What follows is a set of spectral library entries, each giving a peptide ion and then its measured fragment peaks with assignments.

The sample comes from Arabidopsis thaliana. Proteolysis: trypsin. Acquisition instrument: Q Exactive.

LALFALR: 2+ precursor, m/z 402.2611
619.39 100 y5
506.31 73 y4
690.43 64 y6
157.13 35 a2
185.13 34 b2
359.24 32 y3
175.12 18 y1
233.16 10 int. LF-CO
332.20 9 int. ALF
271.18 9 y2-NH3
342.21 6 y3-NH3
261.16 5 int. LF
489.28 5 y4-NH3
288.20 4 y2
298.21 3 b3
602.37 3 y5-NH3
158.09 3 y1-NH3
219.11 3 int. FA
175.08 2
310.20 2 y5(2+)
470.34 2
260.20 2
324.20 2
253.19 1
156.11 1
211.14 1
673.41 1 y6-NH3
306.16 1
191.12 1 int. FA-CO
253.66 1 y4(2+)
Conf.: confident, 99%